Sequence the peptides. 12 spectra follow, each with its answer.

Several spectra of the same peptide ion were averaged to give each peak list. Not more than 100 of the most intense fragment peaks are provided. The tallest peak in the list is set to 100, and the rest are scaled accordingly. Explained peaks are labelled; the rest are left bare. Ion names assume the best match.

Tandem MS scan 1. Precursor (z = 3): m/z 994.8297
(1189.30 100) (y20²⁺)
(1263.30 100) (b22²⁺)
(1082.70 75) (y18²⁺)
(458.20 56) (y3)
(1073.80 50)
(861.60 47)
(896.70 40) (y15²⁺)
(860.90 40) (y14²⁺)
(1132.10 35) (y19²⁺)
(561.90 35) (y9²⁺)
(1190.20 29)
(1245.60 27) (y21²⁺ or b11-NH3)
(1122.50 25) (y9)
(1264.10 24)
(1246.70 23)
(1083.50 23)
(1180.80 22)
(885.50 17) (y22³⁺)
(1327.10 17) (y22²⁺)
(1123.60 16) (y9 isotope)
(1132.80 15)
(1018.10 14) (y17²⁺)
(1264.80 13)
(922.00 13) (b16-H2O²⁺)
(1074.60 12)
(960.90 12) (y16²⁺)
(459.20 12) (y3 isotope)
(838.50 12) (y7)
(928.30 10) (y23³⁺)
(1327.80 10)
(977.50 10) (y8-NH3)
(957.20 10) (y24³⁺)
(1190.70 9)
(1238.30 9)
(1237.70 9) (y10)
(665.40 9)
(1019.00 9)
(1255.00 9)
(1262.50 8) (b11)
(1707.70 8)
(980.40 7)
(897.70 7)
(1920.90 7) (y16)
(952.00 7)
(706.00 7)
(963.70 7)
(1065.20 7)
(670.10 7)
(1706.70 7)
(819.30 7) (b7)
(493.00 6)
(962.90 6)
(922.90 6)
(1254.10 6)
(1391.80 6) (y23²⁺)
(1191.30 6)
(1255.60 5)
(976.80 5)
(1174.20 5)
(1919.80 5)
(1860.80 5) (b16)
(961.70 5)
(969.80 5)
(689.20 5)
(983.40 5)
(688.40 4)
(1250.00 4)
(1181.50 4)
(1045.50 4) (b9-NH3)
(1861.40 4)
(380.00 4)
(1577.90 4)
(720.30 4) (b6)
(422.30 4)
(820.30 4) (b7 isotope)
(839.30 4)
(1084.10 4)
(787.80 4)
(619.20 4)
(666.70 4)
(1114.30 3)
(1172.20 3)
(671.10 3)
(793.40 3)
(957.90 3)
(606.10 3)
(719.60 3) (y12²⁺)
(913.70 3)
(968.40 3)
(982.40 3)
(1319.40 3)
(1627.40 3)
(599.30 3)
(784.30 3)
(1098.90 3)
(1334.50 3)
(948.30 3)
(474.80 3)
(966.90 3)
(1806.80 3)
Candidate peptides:
#1 ISEYINVENEAPWVTDKRPPADWPR 0.99
Protein match: ATP-binding cassette sub-family C member 2 (Abcc2, Q63120)
Stretches of unproven order: Y4-I5, P12-W13, V14-T15, K17-R18, P19-D22, W23-R25

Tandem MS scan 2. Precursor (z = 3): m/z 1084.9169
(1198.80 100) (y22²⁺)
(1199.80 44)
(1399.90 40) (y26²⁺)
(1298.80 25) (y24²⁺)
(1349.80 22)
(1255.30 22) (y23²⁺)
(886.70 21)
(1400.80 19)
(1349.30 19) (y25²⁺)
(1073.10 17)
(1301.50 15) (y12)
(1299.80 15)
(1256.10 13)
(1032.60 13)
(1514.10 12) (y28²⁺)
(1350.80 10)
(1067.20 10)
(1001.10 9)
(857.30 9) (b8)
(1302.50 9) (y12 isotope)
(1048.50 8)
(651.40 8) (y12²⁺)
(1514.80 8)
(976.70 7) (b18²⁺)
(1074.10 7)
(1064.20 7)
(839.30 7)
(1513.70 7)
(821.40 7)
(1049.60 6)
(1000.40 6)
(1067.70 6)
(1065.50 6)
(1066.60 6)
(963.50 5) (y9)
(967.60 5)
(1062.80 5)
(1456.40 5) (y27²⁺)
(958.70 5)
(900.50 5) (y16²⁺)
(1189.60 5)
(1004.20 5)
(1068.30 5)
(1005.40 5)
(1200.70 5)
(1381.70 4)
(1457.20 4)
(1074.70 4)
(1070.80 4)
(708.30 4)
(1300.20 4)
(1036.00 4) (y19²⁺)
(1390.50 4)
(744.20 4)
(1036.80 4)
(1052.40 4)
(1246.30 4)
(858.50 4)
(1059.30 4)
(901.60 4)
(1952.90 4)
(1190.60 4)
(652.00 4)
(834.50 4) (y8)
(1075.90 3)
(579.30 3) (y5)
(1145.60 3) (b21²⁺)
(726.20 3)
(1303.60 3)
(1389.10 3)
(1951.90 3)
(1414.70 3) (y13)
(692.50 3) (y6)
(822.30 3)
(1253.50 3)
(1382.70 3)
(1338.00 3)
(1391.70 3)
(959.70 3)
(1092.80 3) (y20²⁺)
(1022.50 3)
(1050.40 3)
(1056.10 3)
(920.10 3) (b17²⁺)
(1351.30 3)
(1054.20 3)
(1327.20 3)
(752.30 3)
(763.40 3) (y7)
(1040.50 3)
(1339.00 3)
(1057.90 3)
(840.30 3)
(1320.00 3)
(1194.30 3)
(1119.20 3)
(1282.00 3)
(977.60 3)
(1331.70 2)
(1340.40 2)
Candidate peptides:
#1 LLDITTSLPDLASIHTFLPQIEAALTESSR 0.99
Stretches of unproven order: P9-D10, A12-I14, H15-F17, P19-I21, T26-R30

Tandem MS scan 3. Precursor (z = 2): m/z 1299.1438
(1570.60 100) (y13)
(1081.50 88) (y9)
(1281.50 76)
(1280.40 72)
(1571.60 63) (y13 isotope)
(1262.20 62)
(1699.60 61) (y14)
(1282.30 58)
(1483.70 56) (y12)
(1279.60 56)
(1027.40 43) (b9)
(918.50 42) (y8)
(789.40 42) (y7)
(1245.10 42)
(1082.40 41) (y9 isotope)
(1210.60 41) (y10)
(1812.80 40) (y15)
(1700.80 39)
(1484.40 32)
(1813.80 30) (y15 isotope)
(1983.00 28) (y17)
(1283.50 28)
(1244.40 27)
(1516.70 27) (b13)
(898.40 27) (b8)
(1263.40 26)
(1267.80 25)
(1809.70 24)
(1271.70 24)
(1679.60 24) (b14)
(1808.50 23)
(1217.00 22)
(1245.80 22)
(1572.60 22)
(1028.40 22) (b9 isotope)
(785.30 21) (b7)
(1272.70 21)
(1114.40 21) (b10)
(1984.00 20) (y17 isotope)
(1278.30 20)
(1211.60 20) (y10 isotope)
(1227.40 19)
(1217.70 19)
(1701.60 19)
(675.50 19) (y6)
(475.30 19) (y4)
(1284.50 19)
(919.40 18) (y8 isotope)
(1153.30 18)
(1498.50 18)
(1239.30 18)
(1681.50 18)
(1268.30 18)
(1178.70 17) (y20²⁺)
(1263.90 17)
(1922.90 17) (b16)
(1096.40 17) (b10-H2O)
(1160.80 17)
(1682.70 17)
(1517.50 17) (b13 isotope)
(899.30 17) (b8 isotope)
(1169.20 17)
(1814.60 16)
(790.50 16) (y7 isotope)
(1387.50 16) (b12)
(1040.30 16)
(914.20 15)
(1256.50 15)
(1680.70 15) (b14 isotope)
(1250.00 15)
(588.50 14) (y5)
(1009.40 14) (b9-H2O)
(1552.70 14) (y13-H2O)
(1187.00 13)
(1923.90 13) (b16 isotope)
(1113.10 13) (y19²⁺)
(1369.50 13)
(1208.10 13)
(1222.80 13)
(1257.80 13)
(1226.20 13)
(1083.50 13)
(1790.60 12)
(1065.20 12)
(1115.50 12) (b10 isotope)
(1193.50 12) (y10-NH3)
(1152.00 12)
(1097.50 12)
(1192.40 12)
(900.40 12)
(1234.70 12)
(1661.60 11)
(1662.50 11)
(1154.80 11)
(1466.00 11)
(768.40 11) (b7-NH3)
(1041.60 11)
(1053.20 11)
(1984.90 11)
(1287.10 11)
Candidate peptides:
#1 IQMLEGLLESWSEYENSIQSLK 0.99
Stretches of unproven order: I1-Q2, L4-E5, G6-L7, W11-S12, Q19-K22

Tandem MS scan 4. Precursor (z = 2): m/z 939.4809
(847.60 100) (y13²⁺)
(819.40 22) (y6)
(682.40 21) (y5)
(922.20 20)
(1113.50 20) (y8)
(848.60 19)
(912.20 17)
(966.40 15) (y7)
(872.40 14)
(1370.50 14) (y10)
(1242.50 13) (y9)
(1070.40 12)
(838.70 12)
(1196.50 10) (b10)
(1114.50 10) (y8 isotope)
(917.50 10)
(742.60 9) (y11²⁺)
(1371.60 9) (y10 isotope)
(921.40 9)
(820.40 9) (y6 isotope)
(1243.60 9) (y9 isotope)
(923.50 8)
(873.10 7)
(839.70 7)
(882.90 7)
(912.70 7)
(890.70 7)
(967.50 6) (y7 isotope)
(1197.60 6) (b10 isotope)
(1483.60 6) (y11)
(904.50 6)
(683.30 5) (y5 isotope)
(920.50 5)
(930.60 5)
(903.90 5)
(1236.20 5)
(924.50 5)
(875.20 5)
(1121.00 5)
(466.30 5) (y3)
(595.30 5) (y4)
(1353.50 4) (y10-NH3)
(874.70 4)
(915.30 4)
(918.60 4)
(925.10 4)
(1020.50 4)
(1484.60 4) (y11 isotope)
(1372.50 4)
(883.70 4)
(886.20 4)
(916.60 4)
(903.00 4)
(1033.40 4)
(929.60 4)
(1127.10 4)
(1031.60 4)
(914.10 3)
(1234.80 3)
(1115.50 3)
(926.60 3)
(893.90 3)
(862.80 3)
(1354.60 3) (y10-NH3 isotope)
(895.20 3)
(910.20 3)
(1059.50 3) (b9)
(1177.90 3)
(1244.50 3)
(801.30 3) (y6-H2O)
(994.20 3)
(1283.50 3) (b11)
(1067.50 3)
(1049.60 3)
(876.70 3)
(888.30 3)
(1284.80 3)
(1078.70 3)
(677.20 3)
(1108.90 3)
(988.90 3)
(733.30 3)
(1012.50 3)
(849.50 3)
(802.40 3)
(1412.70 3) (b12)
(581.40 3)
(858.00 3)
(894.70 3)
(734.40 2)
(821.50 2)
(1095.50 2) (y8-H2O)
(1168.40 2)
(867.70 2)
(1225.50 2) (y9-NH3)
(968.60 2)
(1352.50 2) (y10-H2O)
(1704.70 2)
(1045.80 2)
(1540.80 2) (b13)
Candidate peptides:
#1 LAPIIQEFFHSEQYR 0.99
Protein match: 3-hydroxyanthranilate 3,4-dioxygenase (Haao, P46953)
Stretches of unproven order: L1-A2, P3-I4, Y14-R15

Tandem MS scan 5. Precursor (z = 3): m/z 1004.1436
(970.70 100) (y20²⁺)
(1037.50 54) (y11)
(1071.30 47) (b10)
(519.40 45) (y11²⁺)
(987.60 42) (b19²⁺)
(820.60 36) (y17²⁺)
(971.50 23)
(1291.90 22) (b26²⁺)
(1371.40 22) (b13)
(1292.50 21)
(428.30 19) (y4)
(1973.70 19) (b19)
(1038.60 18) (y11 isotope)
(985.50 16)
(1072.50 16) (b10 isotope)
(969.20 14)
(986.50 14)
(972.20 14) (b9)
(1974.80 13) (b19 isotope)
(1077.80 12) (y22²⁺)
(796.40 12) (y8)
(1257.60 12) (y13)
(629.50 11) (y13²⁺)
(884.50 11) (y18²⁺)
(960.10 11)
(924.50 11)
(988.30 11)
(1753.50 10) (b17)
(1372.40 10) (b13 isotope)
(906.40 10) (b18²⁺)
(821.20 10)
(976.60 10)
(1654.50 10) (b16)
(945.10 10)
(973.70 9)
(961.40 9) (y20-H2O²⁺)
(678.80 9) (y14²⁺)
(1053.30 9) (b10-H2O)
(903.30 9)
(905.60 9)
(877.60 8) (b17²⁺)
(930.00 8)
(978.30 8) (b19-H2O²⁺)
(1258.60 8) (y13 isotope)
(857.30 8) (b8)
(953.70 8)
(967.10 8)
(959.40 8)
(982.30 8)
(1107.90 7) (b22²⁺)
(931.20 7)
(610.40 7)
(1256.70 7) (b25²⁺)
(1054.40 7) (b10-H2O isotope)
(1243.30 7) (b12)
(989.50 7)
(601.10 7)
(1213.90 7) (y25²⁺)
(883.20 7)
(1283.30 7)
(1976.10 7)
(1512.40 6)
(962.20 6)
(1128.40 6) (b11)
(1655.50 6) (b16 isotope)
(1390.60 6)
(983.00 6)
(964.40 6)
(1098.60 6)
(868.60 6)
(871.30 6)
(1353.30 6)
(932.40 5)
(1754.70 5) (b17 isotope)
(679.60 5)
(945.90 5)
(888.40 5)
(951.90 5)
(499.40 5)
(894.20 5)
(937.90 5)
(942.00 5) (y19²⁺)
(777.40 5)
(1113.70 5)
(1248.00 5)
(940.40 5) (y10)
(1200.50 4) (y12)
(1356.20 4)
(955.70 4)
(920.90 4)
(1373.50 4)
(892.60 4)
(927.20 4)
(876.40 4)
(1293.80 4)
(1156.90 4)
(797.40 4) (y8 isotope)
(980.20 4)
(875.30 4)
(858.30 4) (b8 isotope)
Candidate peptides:
#1 LIDLEDSADVGDQPGEVGYPGSPAEAPPSK 0.99
Stretches of unproven order: L1-E5, D6-A8, P14-E16, G21-S22, P23-E25, P27-K30

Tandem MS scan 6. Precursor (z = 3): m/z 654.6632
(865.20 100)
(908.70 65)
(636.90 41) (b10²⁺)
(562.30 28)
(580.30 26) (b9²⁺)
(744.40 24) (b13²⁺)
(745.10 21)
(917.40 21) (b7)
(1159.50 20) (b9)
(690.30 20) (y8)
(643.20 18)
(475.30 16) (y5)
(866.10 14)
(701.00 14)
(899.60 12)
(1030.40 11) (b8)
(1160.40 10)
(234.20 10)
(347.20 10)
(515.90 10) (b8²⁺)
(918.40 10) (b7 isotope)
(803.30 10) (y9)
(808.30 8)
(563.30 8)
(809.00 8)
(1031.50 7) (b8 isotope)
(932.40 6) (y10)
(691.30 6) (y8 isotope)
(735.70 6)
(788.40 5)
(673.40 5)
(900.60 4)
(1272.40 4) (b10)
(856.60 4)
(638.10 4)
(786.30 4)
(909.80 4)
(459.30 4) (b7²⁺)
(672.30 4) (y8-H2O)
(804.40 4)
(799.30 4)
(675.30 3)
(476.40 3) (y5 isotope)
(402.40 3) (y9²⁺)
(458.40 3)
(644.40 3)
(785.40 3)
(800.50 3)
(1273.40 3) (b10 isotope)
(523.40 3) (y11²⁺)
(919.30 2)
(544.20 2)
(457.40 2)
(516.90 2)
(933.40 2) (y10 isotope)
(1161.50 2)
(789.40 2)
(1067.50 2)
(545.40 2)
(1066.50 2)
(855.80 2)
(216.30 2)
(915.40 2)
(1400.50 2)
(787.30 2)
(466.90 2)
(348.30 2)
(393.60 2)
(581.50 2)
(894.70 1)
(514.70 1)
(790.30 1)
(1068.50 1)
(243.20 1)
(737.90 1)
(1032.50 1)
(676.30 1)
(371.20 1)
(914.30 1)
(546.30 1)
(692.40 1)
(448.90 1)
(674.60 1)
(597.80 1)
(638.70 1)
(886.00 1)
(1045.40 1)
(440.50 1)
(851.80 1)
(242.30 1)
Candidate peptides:
#1 LQLHYM[Oxidation]DLELSGASGGVR 0.99
Stretches of unproven order: L1-D7, S11-A13, S14-R18

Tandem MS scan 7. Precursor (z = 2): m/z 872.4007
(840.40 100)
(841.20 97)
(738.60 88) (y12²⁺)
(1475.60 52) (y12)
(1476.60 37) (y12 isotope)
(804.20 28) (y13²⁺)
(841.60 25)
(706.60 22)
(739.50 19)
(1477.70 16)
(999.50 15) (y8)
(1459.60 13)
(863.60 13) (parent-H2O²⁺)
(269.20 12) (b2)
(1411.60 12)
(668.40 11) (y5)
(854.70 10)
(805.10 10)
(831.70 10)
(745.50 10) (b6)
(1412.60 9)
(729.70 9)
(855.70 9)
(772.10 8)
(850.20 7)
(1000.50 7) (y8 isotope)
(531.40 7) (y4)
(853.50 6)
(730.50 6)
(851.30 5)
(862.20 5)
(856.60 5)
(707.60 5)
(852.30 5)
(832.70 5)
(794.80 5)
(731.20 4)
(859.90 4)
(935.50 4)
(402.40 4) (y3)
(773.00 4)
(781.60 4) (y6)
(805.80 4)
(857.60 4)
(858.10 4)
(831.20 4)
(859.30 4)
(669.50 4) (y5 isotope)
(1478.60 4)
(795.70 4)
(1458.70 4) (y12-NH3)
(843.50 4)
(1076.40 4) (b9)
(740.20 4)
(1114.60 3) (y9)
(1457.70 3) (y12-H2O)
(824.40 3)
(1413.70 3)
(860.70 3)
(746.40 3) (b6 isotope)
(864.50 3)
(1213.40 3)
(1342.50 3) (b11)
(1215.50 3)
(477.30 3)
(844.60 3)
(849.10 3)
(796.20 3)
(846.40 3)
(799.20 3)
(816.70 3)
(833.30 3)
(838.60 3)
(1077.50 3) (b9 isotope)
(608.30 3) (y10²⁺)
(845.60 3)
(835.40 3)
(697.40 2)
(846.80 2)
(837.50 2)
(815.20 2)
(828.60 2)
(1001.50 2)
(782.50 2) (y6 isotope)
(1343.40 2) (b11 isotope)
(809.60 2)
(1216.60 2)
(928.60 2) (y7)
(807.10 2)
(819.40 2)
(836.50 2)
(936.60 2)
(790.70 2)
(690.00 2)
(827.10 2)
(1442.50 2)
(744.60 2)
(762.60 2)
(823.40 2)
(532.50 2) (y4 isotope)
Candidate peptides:
#1 HMPYTDAM[Oxidation]IHEVQR 0.99
Protein match: Cytochrome P450 2C7 (Cyp2c7, P05179)
Stretches of unproven order: P3-Y4, V12-R14

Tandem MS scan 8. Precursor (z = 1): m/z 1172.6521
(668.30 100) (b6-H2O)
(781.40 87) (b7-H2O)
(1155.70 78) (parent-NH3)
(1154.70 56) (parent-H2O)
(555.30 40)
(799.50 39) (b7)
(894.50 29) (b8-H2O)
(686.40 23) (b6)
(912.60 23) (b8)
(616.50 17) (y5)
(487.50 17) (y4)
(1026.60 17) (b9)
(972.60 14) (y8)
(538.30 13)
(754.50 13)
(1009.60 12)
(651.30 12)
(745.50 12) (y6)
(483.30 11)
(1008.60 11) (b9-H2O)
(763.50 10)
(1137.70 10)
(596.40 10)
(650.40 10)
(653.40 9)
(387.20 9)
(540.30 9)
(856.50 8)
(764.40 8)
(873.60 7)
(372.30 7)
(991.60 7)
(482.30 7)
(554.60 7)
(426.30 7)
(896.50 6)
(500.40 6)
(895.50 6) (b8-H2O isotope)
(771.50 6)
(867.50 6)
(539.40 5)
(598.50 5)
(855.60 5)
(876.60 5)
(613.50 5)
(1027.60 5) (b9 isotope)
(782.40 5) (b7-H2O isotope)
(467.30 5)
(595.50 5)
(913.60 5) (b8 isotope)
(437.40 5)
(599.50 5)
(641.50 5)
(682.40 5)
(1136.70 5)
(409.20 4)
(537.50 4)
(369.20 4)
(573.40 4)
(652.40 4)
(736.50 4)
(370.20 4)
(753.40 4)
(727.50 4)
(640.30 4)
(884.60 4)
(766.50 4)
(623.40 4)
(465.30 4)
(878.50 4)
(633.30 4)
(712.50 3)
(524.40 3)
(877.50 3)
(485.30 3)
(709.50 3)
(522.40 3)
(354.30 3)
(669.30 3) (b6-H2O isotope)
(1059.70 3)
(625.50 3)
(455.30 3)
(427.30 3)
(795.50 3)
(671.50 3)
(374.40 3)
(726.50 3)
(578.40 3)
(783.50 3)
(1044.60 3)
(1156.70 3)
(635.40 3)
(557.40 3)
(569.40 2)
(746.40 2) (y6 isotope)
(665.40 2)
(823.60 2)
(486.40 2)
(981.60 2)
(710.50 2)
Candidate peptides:
#1 LSVQEEIINK 0.99
Protein match: Cysteine-rich secretory protein 1 (Crisp1, P12020)
Stretches of unproven order: L1-S2, V3-Q4

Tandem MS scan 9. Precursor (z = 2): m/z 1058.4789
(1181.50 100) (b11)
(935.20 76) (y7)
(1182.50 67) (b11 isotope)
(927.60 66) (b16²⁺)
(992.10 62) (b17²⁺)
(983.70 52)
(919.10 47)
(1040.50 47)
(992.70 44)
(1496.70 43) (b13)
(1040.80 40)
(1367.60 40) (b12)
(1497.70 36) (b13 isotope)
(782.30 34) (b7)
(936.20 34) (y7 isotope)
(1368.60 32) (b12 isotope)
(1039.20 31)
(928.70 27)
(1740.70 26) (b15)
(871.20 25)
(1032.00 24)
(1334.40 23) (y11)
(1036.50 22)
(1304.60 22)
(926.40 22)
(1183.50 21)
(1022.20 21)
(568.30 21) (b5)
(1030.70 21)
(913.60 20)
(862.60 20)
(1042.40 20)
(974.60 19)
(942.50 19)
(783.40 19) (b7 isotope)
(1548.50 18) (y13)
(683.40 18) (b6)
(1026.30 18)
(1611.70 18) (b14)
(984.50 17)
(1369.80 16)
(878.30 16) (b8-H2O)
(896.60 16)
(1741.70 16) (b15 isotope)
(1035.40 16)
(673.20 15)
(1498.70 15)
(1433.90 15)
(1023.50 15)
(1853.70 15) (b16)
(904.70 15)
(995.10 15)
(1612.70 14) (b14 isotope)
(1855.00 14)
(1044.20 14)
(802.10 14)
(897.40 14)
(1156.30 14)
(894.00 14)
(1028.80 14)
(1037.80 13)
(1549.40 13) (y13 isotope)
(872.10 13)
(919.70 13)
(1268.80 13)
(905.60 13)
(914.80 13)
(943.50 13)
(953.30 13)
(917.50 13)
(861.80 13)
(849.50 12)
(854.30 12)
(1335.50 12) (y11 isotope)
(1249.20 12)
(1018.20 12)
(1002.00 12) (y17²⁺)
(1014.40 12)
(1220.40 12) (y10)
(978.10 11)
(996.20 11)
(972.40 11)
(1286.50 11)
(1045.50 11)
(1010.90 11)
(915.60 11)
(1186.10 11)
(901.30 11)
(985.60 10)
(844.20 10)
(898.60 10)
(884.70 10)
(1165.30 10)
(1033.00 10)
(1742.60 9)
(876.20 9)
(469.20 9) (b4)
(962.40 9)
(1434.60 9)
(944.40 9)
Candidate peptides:
#1 LFHAVDVNGDIWEDEIED 0.99
Stretches of unproven order: F2-A4, G9-I11

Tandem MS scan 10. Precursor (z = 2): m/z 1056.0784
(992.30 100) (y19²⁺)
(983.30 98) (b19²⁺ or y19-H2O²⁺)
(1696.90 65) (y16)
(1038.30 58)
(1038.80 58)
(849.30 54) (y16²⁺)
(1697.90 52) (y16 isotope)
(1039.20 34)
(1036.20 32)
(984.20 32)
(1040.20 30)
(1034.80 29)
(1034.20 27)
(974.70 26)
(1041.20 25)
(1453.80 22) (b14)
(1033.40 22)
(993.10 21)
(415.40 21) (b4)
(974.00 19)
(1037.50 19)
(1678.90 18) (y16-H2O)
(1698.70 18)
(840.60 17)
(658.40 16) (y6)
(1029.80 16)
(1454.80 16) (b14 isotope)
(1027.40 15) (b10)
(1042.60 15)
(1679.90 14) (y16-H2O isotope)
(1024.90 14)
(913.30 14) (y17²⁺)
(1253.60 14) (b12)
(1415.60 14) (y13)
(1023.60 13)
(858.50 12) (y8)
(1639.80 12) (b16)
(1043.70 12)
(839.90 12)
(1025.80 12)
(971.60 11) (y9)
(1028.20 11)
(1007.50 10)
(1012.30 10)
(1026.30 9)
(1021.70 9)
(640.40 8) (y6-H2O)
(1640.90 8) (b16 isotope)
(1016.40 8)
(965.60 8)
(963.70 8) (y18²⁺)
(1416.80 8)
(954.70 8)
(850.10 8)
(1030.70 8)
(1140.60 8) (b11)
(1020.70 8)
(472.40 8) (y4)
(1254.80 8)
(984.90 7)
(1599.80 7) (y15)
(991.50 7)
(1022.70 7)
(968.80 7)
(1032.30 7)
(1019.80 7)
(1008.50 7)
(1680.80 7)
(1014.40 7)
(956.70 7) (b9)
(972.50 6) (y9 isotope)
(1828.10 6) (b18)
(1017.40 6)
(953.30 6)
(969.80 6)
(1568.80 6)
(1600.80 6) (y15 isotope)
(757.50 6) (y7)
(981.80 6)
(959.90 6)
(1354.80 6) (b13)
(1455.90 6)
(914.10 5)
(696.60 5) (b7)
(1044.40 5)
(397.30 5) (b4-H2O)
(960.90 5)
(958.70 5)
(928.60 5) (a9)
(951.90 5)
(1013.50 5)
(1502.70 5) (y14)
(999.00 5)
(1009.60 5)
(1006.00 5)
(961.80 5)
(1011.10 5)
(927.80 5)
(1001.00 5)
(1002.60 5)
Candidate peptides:
#1 KGTKPPSPYAILTVGETSHK 0.99
Protein match: Extended synaptotagmin-1 (Esyt1, Q9Z1X1)
Stretches of unproven order: P8-Y9, G15-E16, T17-S18, H19-K20

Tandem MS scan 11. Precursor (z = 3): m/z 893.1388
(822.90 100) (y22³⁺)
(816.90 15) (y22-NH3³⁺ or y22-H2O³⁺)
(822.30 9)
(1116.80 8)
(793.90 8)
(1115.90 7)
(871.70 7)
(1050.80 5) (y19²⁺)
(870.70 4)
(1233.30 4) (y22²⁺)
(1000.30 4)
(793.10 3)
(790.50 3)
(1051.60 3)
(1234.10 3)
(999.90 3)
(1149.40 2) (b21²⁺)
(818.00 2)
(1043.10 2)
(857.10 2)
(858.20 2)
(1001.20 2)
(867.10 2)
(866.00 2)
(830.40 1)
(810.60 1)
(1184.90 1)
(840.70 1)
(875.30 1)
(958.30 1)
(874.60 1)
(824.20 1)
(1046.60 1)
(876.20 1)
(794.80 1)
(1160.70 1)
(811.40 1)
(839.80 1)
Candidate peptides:
#1 LVPHMTPSVVETQVTQHLEAVFSK 0.90
Protein match: Beta-Ala-His dipeptidase (Cndp1, Q66HG3)
Stretches of unproven order: L1-V2, P3-M5, T6-V21, F22-K24

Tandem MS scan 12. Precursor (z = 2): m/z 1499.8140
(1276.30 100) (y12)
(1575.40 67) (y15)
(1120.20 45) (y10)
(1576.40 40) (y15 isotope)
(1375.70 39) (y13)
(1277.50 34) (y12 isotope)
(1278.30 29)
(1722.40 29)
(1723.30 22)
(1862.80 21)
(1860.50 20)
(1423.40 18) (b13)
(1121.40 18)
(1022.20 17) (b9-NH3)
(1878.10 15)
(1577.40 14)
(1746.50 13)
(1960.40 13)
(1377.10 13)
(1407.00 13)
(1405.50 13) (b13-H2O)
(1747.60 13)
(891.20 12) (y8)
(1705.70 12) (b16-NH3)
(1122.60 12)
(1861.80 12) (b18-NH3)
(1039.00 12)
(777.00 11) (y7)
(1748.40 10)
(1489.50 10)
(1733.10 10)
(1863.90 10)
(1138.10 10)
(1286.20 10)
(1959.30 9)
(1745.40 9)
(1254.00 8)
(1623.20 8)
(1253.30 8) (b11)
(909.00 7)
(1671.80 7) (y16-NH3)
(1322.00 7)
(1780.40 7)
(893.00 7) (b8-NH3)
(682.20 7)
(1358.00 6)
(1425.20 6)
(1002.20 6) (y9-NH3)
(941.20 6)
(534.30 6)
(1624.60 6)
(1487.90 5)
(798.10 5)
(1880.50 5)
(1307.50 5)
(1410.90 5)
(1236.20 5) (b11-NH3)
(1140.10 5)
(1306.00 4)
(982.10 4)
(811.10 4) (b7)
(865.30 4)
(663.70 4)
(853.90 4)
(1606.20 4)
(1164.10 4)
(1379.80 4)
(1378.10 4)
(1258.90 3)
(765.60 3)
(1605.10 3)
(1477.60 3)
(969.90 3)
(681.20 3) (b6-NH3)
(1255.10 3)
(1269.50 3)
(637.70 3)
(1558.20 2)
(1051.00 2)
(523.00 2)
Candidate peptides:
#1 IQVNDQIVEVDGISLVGVTQNFAATVLR 0.90
Protein match: Neurabin-1 (Ppp1r9a, O35867)
Stretches of unproven order: I1-I7, V8-D11, G12-I13, S14-L15, G17-V18, T19-Q20, F22-R28

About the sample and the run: Source species: Rattus norvegicus. Fragmentation = CID. Fragment masses are of low resolution, good to about 0.5 m/z.